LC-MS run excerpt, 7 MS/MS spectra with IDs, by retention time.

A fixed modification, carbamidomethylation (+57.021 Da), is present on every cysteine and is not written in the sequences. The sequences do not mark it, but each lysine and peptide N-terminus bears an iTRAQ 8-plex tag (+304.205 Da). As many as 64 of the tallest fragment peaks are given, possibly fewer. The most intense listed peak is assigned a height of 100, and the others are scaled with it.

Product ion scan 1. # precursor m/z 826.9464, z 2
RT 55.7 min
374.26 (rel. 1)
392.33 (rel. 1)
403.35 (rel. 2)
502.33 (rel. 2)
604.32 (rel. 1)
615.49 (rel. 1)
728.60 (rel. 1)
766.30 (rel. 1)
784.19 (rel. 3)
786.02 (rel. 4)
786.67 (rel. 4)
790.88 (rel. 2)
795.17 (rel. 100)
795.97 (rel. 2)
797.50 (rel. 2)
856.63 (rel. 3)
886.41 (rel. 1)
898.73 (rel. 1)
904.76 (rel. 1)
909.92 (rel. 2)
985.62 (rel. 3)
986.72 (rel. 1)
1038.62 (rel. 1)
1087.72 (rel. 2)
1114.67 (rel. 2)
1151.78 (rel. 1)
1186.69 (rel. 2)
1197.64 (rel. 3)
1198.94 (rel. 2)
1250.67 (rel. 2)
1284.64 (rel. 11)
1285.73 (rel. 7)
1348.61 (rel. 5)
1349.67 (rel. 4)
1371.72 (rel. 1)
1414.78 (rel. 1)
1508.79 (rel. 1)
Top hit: SM[Oxidation]EEQLLVVER, probable, 90%
Marked peaks:
374.26 (rel. 1) <unknown>
392.33 (rel. 1) <b_1>
403.35 (rel. 2) <y_3>
502.33 (rel. 2) <y_4>
604.32 (rel. 1) <unknown>
615.49 (rel. 1) <unknown>
728.60 (rel. 1) <unknown>
766.30 (rel. 1) <unknown>
784.19 (rel. 3) <unknown>
786.02 (rel. 4) <unknown>
786.67 (rel. 4) <unknown>
790.88 (rel. 2) <unknown>
795.17 (rel. 100) <unknown>
795.97 (rel. 2) <unknown>
797.50 (rel. 2) <unknown>
856.63 (rel. 3) <y_7>
886.41 (rel. 1) <unknown>
898.73 (rel. 1) <unknown>
904.76 (rel. 1) <unknown>
909.92 (rel. 2) <unknown>
985.62 (rel. 3) <y_8>
986.72 (rel. 1) <y_8 M+1>
1038.62 (rel. 1) <b_6>
1087.72 (rel. 2) <unknown>
1114.67 (rel. 2) <unknown>
1151.78 (rel. 1) <unknown>
1186.69 (rel. 2) <unknown>
1197.64 (rel. 3) <unknown>
1198.94 (rel. 2) <unknown>
1250.67 (rel. 2) <b_8>
1284.64 (rel. 11) <unknown>
1285.73 (rel. 7) <unknown>
1348.61 (rel. 5) <unknown>
1349.67 (rel. 4) <unknown>
1371.72 (rel. 1) <unknown>
1414.78 (rel. 1) <unknown>
1508.79 (rel. 1) <unknown>

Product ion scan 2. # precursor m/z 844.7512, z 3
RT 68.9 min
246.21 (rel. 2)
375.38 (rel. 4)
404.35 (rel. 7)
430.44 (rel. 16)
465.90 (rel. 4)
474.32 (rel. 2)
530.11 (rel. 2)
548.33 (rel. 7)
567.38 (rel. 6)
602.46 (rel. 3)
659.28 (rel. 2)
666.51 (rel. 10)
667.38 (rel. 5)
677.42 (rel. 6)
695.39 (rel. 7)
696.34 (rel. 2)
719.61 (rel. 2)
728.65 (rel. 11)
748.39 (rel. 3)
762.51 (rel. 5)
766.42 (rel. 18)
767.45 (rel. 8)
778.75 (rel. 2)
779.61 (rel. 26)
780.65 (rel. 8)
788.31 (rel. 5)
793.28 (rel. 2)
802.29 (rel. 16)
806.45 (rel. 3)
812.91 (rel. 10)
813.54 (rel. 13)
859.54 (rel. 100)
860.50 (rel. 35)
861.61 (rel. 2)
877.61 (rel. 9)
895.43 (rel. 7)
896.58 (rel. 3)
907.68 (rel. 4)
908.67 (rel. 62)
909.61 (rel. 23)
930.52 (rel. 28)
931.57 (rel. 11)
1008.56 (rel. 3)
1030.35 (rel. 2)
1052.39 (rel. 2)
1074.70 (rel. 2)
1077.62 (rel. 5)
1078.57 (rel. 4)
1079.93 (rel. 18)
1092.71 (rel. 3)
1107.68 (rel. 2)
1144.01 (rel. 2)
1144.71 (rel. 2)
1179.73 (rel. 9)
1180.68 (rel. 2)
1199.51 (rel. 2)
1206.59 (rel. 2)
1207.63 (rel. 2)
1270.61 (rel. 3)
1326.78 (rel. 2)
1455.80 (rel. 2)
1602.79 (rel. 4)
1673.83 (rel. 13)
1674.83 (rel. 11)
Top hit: VYVIEPSSM[Oxidation]EFAPCQVEAR, confident, 99%
Marked peaks:
246.21 (rel. 2) <y_2>
375.38 (rel. 4) <y_3>
404.35 (rel. 7) <b_1>
430.44 (rel. 16) <y_7²⁺>
465.90 (rel. 4) <y_8²⁺>
474.32 (rel. 2) <y_4>
530.11 (rel. 2) <unknown>
548.33 (rel. 7) <unknown>
567.38 (rel. 6) <b_2>
602.46 (rel. 3) <y_5>
659.28 (rel. 2) <unknown>
666.51 (rel. 10) <b_3>
667.38 (rel. 5) <b_3 M+1>
677.42 (rel. 6) <y_11²⁺>
695.39 (rel. 7) <unknown>
696.34 (rel. 2) <unknown>
719.61 (rel. 2) <unknown>
728.65 (rel. 11) <b_10²⁺>
748.39 (rel. 3) <unknown>
762.51 (rel. 5) <y_6>
766.42 (rel. 18) <unknown>
767.45 (rel. 8) <unknown>
778.75 (rel. 2) <unknown>
779.61 (rel. 26) <b_4>
780.65 (rel. 8) <b_4 M+1>
788.31 (rel. 5) <unknown>
793.28 (rel. 2) <unknown>
802.29 (rel. 16) <b_11²⁺>
806.45 (rel. 3) <unknown>
812.91 (rel. 10) <y_14²⁺>
813.54 (rel. 13) <unknown>
859.54 (rel. 100) <y_7>
860.50 (rel. 35) <y_7 M+1>
861.61 (rel. 2) <unknown>
877.61 (rel. 9) <y_15²⁺>
895.43 (rel. 7) <unknown>
896.58 (rel. 3) <unknown>
907.68 (rel. 4) <unknown>
908.67 (rel. 62) <b_5>
909.61 (rel. 23) <b_5 M+1>
930.52 (rel. 28) <y_8>
931.57 (rel. 11) <y_8 M+1>
1008.56 (rel. 3) <unknown>
1030.35 (rel. 2) <b_15²⁺>
1052.39 (rel. 2) <unknown>
1074.70 (rel. 2) <b_7-H2O>
1077.62 (rel. 5) <y_9>
1078.57 (rel. 4) <y_9 M+1>
1079.93 (rel. 18) <b_16²⁺>
1092.71 (rel. 3) <b_7>
1107.68 (rel. 2) <unknown>
1144.01 (rel. 2) <unknown>
1144.71 (rel. 2) <unknown>
1179.73 (rel. 9) <b_8>
1180.68 (rel. 2) <b_8 M+1>
1199.51 (rel. 2) <unknown>
1206.59 (rel. 2) <y_10>
1207.63 (rel. 2) <y_10 M+1>
1270.61 (rel. 3) <unknown>
1326.78 (rel. 2) <b_9>
1455.80 (rel. 2) <b_10>
1602.79 (rel. 4) <b_11>
1673.83 (rel. 13) <b_12>
1674.83 (rel. 11) <b_12 M+1>

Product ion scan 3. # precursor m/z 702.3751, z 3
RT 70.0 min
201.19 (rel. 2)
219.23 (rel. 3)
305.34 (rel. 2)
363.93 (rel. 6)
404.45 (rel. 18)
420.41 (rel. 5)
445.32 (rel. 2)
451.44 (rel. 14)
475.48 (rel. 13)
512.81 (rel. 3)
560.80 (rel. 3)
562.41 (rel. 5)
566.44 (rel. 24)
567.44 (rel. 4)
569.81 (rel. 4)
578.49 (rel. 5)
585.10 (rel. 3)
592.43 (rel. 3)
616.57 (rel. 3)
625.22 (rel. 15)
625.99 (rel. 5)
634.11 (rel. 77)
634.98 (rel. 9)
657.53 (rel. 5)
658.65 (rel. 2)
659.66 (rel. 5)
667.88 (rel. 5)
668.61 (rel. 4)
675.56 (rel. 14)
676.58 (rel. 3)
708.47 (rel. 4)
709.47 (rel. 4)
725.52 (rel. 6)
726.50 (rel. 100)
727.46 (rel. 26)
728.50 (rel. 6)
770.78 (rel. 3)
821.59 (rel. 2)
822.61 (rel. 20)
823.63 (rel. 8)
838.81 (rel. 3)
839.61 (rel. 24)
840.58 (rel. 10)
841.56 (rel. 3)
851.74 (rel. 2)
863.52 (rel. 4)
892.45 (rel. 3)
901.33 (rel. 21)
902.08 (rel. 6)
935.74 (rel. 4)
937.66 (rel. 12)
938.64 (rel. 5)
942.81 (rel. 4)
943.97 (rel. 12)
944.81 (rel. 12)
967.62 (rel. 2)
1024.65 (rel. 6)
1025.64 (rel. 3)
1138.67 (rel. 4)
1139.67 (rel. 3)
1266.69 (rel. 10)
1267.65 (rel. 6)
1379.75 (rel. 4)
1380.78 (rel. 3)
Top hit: VASLFDSNQICDK, confident, 99%
Marked peaks:
201.19 (rel. 2) <unknown>
219.23 (rel. 3) <unknown>
305.34 (rel. 2) <unknown>
363.93 (rel. 6) <y_3²⁺>
404.45 (rel. 18) <b_1>
420.41 (rel. 5) <y_4²⁺>
445.32 (rel. 2) <unknown>
451.44 (rel. 14) <y_1>
475.48 (rel. 13) <b_2>
512.81 (rel. 3) <unknown>
560.80 (rel. 3) <unknown>
562.41 (rel. 5) <b_3>
566.44 (rel. 24) <y_2>
567.44 (rel. 4) <y_2 M+1>
569.81 (rel. 4) <unknown>
578.49 (rel. 5) <unknown>
585.10 (rel. 3) <y_7²⁺>
592.43 (rel. 3) <unknown>
616.57 (rel. 3) <unknown>
625.22 (rel. 15) <b_9-H2O²⁺>
625.99 (rel. 5) <unknown>
634.11 (rel. 77) <b_9²⁺>
634.98 (rel. 9) <unknown>
657.53 (rel. 5) <b_4-H2O>
658.65 (rel. 2) <b_4-H2O M+1>
659.66 (rel. 5) <unknown>
667.88 (rel. 5) <unknown>
668.61 (rel. 4) <unknown>
675.56 (rel. 14) <b_4>
676.58 (rel. 3) <b_4 M+1>
708.47 (rel. 4) <y_3-H2O>
709.47 (rel. 4) <unknown>
725.52 (rel. 6) <unknown>
726.50 (rel. 100) <y_3>
727.46 (rel. 26) <y_3 M+1>
728.50 (rel. 6) <unknown>
770.78 (rel. 3) <unknown>
821.59 (rel. 2) <y_4-H2O>
822.61 (rel. 20) <b_5>
823.63 (rel. 8) <b_5 M+1>
838.81 (rel. 3) <unknown>
839.61 (rel. 24) <y_4>
840.58 (rel. 10) <y_4 M+1>
841.56 (rel. 3) <unknown>
851.74 (rel. 2) <y_12²⁺>
863.52 (rel. 4) <unknown>
892.45 (rel. 3) <unknown>
901.33 (rel. 21) <unknown>
902.08 (rel. 6) <unknown>
935.74 (rel. 4) <unknown>
937.66 (rel. 12) <b_6>
938.64 (rel. 5) <b_6 M+1>
942.81 (rel. 4) <unknown>
943.97 (rel. 12) <unknown>
944.81 (rel. 12) <unknown>
967.62 (rel. 2) <y_5>
1024.65 (rel. 6) <b_7>
1025.64 (rel. 3) <b_7 M+1>
1138.67 (rel. 4) <b_8>
1139.67 (rel. 3) <b_8 M+1>
1266.69 (rel. 10) <b_9 or y_8-NH3>
1267.65 (rel. 6) <unknown>
1379.75 (rel. 4) <b_10>
1380.78 (rel. 3) <b_10 M+1>

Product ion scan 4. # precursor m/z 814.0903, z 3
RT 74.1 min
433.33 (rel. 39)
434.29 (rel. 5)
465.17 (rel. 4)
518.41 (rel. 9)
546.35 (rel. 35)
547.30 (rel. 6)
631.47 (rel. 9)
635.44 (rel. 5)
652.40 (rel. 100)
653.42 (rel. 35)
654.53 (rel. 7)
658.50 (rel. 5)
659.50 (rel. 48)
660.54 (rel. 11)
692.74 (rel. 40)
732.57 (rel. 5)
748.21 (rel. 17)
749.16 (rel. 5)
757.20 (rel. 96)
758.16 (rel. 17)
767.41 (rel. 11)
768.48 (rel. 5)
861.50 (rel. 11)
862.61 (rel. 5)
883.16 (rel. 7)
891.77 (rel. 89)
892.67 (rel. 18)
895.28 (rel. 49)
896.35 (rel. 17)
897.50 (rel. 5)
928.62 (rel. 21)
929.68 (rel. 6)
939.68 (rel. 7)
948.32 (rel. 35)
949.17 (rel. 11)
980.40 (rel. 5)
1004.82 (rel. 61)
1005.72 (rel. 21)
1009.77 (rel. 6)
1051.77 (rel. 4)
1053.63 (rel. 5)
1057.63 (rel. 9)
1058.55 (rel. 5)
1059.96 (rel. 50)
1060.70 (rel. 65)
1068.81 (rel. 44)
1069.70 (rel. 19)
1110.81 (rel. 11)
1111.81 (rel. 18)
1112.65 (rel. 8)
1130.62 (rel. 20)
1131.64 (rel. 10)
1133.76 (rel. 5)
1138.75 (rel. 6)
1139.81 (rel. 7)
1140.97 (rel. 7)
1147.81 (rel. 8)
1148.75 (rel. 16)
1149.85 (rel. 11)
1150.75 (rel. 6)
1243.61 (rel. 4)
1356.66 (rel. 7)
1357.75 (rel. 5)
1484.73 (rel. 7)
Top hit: QLIPGDEFALREDGLFCR, confident, 99%
Marked peaks:
433.33 (rel. 39) <b_1>
434.29 (rel. 5) <b_1 M+1>
465.17 (rel. 4) <unknown>
518.41 (rel. 9) <a_2>
546.35 (rel. 35) <b_2>
547.30 (rel. 6) <b_2 M+1>
631.47 (rel. 9) <a_3>
635.44 (rel. 5) <y_5-NH3>
652.40 (rel. 100) <y_5>
653.42 (rel. 35) <y_5 M+1>
654.53 (rel. 7) <unknown>
658.50 (rel. 5) <unknown>
659.50 (rel. 48) <b_3>
660.54 (rel. 11) <b_3 M+1>
692.74 (rel. 40) <y_11²⁺>
732.57 (rel. 5) <unknown>
748.21 (rel. 17) <unknown>
749.16 (rel. 5) <unknown>
757.20 (rel. 96) <y_12²⁺>
758.16 (rel. 17) <unknown>
767.41 (rel. 11) <y_6>
768.48 (rel. 5) <y_6 M+1>
861.50 (rel. 11) <unknown>
862.61 (rel. 5) <unknown>
883.16 (rel. 7) <unknown>
891.77 (rel. 89) <y_15²⁺>
892.67 (rel. 18) <unknown>
895.28 (rel. 49) <b_13²⁺>
896.35 (rel. 17) <unknown>
897.50 (rel. 5) <unknown>
928.62 (rel. 21) <b_6>
929.68 (rel. 6) <b_6 M+1>
939.68 (rel. 7) <unknown>
948.32 (rel. 35) <y_16²⁺>
949.17 (rel. 11) <unknown>
980.40 (rel. 5) <unknown>
1004.82 (rel. 61) <y_17²⁺>
1005.72 (rel. 21) <unknown>
1009.77 (rel. 6) <unknown>
1051.77 (rel. 4) <unknown>
1053.63 (rel. 5) <b_16²⁺>
1057.63 (rel. 9) <b_7>
1058.55 (rel. 5) <b_7 M+1>
1059.96 (rel. 50) <unknown>
1060.70 (rel. 65) <unknown>
1068.81 (rel. 44) <unknown>
1069.70 (rel. 19) <unknown>
1110.81 (rel. 11) <unknown>
1111.81 (rel. 18) <unknown>
1112.65 (rel. 8) <unknown>
1130.62 (rel. 20) <unknown>
1131.64 (rel. 10) <unknown>
1133.76 (rel. 5) <b_17²⁺>
1138.75 (rel. 6) <unknown>
1139.81 (rel. 7) <unknown>
1140.97 (rel. 7) <unknown>
1147.81 (rel. 8) <unknown>
1148.75 (rel. 16) <unknown>
1149.85 (rel. 11) <unknown>
1150.75 (rel. 6) <unknown>
1243.61 (rel. 4) <unknown>
1356.66 (rel. 7) <unknown>
1357.75 (rel. 5) <unknown>
1484.73 (rel. 7) <unknown>

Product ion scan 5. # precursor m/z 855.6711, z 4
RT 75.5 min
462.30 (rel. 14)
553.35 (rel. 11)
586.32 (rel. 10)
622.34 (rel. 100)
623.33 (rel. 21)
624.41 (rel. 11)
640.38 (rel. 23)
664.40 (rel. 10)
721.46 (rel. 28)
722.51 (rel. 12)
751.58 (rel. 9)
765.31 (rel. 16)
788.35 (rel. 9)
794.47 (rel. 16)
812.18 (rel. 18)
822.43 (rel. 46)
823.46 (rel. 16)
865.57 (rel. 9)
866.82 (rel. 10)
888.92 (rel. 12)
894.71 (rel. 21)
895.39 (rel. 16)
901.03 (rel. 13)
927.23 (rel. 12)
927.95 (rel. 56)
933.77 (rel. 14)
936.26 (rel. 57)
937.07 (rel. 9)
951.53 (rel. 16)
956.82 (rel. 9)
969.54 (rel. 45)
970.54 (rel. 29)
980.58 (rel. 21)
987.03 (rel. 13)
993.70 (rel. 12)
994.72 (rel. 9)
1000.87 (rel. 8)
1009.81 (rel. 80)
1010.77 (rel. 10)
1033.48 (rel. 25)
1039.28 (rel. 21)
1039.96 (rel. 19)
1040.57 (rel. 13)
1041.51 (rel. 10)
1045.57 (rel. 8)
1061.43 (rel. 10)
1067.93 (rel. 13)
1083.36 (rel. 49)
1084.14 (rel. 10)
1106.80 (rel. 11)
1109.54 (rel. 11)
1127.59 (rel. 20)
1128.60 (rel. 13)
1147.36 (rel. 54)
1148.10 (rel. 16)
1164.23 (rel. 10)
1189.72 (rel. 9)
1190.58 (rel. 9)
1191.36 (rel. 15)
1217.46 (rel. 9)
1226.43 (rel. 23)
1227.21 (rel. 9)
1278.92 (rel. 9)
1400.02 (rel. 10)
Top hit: TFSPQDLDDDKFFQSAM[Oxidation]TVCSSLR, confident, 99%
Marked peaks:
462.30 (rel. 14) <y_4>
553.35 (rel. 11) <b_2>
586.32 (rel. 10) <unknown>
622.34 (rel. 100) <y_5>
623.33 (rel. 21) <y_5 M+1>
624.41 (rel. 11) <unknown>
640.38 (rel. 23) <b_3>
664.40 (rel. 10) <unknown>
721.46 (rel. 28) <y_6>
722.51 (rel. 12) <y_6 M+1>
751.58 (rel. 9) <unknown>
765.31 (rel. 16) <unknown>
788.35 (rel. 9) <unknown>
794.47 (rel. 16) <unknown>
812.18 (rel. 18) <unknown>
822.43 (rel. 46) <y_7>
823.46 (rel. 16) <y_7 M+1>
865.57 (rel. 9) <b_5>
866.82 (rel. 10) <unknown>
888.92 (rel. 12) <unknown>
894.71 (rel. 21) <unknown>
895.39 (rel. 16) <unknown>
901.03 (rel. 13) <unknown>
927.23 (rel. 12) <unknown>
927.95 (rel. 56) <unknown>
933.77 (rel. 14) <unknown>
936.26 (rel. 57) <b_11²⁺>
937.07 (rel. 9) <unknown>
951.53 (rel. 16) <y_8-H2O>
956.82 (rel. 9) <y_22³⁺>
969.54 (rel. 45) <y_8>
970.54 (rel. 29) <y_8 M+1>
980.58 (rel. 21) <b_6>
987.03 (rel. 13) <unknown>
993.70 (rel. 12) <unknown>
994.72 (rel. 9) <unknown>
1000.87 (rel. 8) <b_12-H2O²⁺>
1009.81 (rel. 80) <b_12²⁺>
1010.77 (rel. 10) <unknown>
1033.48 (rel. 25) <unknown>
1039.28 (rel. 21) <unknown>
1039.96 (rel. 19) <unknown>
1040.57 (rel. 13) <y_9>
1041.51 (rel. 10) <y_9 M+1>
1045.57 (rel. 8) <unknown>
1061.43 (rel. 10) <unknown>
1067.93 (rel. 13) <unknown>
1083.36 (rel. 49) <b_13²⁺>
1084.14 (rel. 10) <unknown>
1106.80 (rel. 11) <y_16²⁺>
1109.54 (rel. 11) <y_10-H2O>
1127.59 (rel. 20) <y_10>
1128.60 (rel. 13) <y_10 M+1>
1147.36 (rel. 54) <b_14²⁺>
1148.10 (rel. 16) <unknown>
1164.23 (rel. 10) <y_17²⁺>
1189.72 (rel. 9) <unknown>
1190.58 (rel. 9) <b_15²⁺ or b_8-H2O>
1191.36 (rel. 15) <unknown>
1217.46 (rel. 9) <unknown>
1226.43 (rel. 23) <b_16²⁺>
1227.21 (rel. 9) <unknown>
1278.92 (rel. 9) <unknown>
1400.02 (rel. 10) <b_19²⁺>

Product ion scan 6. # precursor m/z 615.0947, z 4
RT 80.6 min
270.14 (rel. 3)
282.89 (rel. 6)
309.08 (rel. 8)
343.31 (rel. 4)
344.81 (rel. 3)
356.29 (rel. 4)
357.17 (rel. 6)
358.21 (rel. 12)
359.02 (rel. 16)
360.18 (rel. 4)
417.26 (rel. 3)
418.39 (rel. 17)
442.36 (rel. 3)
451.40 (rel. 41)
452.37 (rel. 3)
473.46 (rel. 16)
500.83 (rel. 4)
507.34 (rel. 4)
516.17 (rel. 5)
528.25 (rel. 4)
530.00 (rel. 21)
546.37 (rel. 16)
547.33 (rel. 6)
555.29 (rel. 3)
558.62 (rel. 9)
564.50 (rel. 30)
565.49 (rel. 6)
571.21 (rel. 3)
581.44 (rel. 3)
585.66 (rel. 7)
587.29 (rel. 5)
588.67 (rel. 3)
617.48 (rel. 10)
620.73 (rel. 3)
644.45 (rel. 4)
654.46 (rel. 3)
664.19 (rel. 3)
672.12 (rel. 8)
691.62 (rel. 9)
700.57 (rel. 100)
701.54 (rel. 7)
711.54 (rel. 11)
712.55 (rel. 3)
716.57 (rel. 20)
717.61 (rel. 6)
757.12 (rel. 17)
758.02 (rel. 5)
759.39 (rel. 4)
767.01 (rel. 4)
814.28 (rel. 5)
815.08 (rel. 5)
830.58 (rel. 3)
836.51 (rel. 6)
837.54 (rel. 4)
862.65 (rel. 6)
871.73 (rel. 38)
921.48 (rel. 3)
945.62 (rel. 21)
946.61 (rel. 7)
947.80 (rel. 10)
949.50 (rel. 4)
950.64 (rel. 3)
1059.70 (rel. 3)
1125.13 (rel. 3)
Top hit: IQAVNDIGDGPFSQFIK, confident, 99%
Marked peaks:
270.14 (rel. 3) <unknown>
282.89 (rel. 6) <unknown>
309.08 (rel. 8) <unknown>
343.31 (rel. 4) <unknown>
344.81 (rel. 3) <unknown>
356.29 (rel. 4) <y_3²⁺>
357.17 (rel. 6) <unknown>
358.21 (rel. 12) <unknown>
359.02 (rel. 16) <b_4²⁺>
360.18 (rel. 4) <unknown>
417.26 (rel. 3) <unknown>
418.39 (rel. 17) <b_1>
442.36 (rel. 3) <unknown>
451.40 (rel. 41) <y_1>
452.37 (rel. 3) <y_1 M+1>
473.46 (rel. 16) <b_6²⁺>
500.83 (rel. 4) <unknown>
507.34 (rel. 4) <unknown>
516.17 (rel. 5) <unknown>
528.25 (rel. 4) <unknown>
530.00 (rel. 21) <b_7²⁺>
546.37 (rel. 16) <b_2>
547.33 (rel. 6) <b_2 M+1>
555.29 (rel. 3) <unknown>
558.62 (rel. 9) <b_8²⁺>
564.50 (rel. 30) <y_2>
565.49 (rel. 6) <y_2 M+1>
571.21 (rel. 3) <unknown>
581.44 (rel. 3) <unknown>
585.66 (rel. 7) <unknown>
587.29 (rel. 5) <unknown>
588.67 (rel. 3) <unknown>
617.48 (rel. 10) <b_3>
620.73 (rel. 3) <unknown>
644.45 (rel. 4) <b_10²⁺>
654.46 (rel. 3) <unknown>
664.19 (rel. 3) <unknown>
672.12 (rel. 8) <y_9²⁺>
691.62 (rel. 9) <y_10-H2O²⁺>
700.57 (rel. 100) <y_10²⁺>
701.54 (rel. 7) <unknown>
711.54 (rel. 11) <y_3>
712.55 (rel. 3) <y_3 M+1>
716.57 (rel. 20) <b_4>
717.61 (rel. 6) <b_4 M+1>
757.12 (rel. 17) <y_11²⁺>
758.02 (rel. 5) <unknown>
759.39 (rel. 4) <unknown>
767.01 (rel. 4) <unknown>
814.28 (rel. 5) <unknown>
815.08 (rel. 5) <unknown>
830.58 (rel. 3) <b_5>
836.51 (rel. 6) <unknown>
837.54 (rel. 4) <unknown>
862.65 (rel. 6) <unknown>
871.73 (rel. 38) <y_13²⁺>
921.48 (rel. 3) <unknown>
945.62 (rel. 21) <b_6>
946.61 (rel. 7) <b_6 M+1>
947.80 (rel. 10) <b_15²⁺ or y_15-H2O²⁺>
949.50 (rel. 4) <unknown>
950.64 (rel. 3) <unknown>
1059.70 (rel. 3) <unknown>
1125.13 (rel. 3) <unknown>

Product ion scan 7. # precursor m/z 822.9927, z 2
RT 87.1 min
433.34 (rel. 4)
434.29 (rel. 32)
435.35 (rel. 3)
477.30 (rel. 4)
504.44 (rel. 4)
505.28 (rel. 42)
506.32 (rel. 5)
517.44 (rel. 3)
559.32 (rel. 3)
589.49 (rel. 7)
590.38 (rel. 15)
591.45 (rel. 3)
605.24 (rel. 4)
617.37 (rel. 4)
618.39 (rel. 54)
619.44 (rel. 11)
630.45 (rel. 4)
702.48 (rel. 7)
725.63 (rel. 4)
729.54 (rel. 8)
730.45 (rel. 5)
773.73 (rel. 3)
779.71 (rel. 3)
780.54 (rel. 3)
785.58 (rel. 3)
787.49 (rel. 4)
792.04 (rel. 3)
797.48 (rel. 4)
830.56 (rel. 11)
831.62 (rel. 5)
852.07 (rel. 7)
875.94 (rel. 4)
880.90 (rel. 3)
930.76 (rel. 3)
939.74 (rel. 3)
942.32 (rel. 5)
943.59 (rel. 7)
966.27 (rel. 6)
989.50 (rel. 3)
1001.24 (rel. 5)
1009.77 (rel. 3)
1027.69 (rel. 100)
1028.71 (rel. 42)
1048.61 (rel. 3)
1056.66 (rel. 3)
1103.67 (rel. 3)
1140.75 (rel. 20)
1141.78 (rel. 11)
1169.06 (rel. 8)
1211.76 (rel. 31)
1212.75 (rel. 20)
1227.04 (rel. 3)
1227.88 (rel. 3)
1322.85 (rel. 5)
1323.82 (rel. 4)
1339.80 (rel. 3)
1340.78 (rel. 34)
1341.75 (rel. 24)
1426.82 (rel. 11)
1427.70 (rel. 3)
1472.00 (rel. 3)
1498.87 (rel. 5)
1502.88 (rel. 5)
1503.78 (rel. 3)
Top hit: EALPDILTSIIR, confident, 99%
Marked peaks:
433.34 (rel. 4) <unknown>
434.29 (rel. 32) <b_1>
435.35 (rel. 3) <b_1 M+1>
477.30 (rel. 4) <a_2>
504.44 (rel. 4) <unknown>
505.28 (rel. 42) <b_2>
506.32 (rel. 5) <b_2 M+1>
517.44 (rel. 3) <unknown>
559.32 (rel. 3) <unknown>
589.49 (rel. 7) <y_5>
590.38 (rel. 15) <a_3>
591.45 (rel. 3) <unknown>
605.24 (rel. 4) <unknown>
617.37 (rel. 4) <unknown>
618.39 (rel. 54) <b_3>
619.44 (rel. 11) <b_3 M+1>
630.45 (rel. 4) <unknown>
702.48 (rel. 7) <y_6>
725.63 (rel. 4) <unknown>
729.54 (rel. 8) <unknown>
730.45 (rel. 5) <unknown>
773.73 (rel. 3) <unknown>
779.71 (rel. 3) <unknown>
780.54 (rel. 3) <unknown>
785.58 (rel. 3) <unknown>
787.49 (rel. 4) <unknown>
792.04 (rel. 3) <unknown>
797.48 (rel. 4) <y_7-H2O>
830.56 (rel. 11) <b_5>
831.62 (rel. 5) <b_5 M+1>
852.07 (rel. 7) <unknown>
875.94 (rel. 4) <unknown>
880.90 (rel. 3) <unknown>
930.76 (rel. 3) <unknown>
939.74 (rel. 3) <unknown>
942.32 (rel. 5) <unknown>
943.59 (rel. 7) <b_6>
966.27 (rel. 6) <unknown>
989.50 (rel. 3) <unknown>
1001.24 (rel. 5) <unknown>
1009.77 (rel. 3) <unknown>
1027.69 (rel. 100) <y_9>
1028.71 (rel. 42) <y_9 M+1>
1048.61 (rel. 3) <unknown>
1056.66 (rel. 3) <b_7>
1103.67 (rel. 3) <unknown>
1140.75 (rel. 20) <y_10>
1141.78 (rel. 11) <y_10 M+1>
1169.06 (rel. 8) <unknown>
1211.76 (rel. 31) <y_11>
1212.75 (rel. 20) <y_11 M+1>
1227.04 (rel. 3) <unknown>
1227.88 (rel. 3) <unknown>
1322.85 (rel. 5) <unknown>
1323.82 (rel. 4) <unknown>
1339.80 (rel. 3) <b_10-H2O>
1340.78 (rel. 34) <unknown>
1341.75 (rel. 24) <unknown>
1426.82 (rel. 11) <unknown>
1427.70 (rel. 3) <unknown>
1472.00 (rel. 3) <unknown>
1498.87 (rel. 5) <unknown>
1502.88 (rel. 5) <unknown>
1503.78 (rel. 3) <unknown>

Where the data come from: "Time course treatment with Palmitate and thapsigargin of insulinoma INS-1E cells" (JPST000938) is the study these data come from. The specimen is from Rattus rattus. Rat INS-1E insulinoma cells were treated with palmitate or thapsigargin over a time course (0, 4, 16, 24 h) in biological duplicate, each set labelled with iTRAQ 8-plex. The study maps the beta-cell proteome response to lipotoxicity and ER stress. Recorded for this sample: material: INS-1E insulinoma cells; strain: INS-1E. Protease: trypsin. For these measurements the instrument was LTQ Orbitrap Velos and fragmentation was done by CID. Low-resolution MS/MS; allow 0.5 m/z on fragment masses.